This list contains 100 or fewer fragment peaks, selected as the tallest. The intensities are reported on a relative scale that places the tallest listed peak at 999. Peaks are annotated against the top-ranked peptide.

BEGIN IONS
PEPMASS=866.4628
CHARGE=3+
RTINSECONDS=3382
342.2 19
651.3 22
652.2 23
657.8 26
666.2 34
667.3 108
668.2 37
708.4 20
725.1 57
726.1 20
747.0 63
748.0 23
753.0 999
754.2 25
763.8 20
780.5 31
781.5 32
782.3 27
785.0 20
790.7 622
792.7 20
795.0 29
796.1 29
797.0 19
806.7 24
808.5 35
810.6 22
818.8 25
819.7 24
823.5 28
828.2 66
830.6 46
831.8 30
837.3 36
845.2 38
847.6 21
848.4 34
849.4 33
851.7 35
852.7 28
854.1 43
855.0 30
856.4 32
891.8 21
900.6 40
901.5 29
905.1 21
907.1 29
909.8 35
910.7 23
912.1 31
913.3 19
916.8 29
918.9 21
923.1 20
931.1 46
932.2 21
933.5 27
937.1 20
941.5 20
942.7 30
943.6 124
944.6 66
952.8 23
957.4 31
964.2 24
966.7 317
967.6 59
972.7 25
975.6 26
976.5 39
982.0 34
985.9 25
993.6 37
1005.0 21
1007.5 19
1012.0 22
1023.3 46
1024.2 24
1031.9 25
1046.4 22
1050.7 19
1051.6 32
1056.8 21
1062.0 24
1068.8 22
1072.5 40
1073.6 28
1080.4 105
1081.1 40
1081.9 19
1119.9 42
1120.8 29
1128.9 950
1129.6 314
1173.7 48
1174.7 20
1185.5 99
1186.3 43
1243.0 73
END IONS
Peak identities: 667.3 = y5+, 943.6 = y7+ +YL, 1072.5 = y8+ +E, 1173.7 = y9+ +T, 966.7 = y15++, 1080.4 = y17++ +NI, 1128.9 = y18++ +P, 753.0 = y18+++, 1185.5 = y19++ +L, 790.7 = y19+++, 668.2 = y5+ isotope, 944.6 = y7+ isotope, 1073.6 = y8+ isotope, 1174.7 = y9+ isotope
Top hit: IDLPNINQQIFKTEYLPFFEK
Reliability: 0.99
Next best: nothing close
Mods: none
Chemical formula: C124H185N27O34
Calculated mass: 2596.3577 Da
Bonds covered: 8 of 20
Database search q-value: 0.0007
Species: Mesomycoplasma hyopneumoniae

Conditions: The study covers Mesomycoplasma hyopneumoniae J and Mesomycoplasma hyopneumoniae 7448. The sample: strain: 7448; treatment: control (no stress). The proteins had been digested by trypsin. Spectra were acquired by CID fragmentation; the instrument was LTQ Orbitrap Elite. Fragment masses are of low resolution, good to about 0.5 m/z.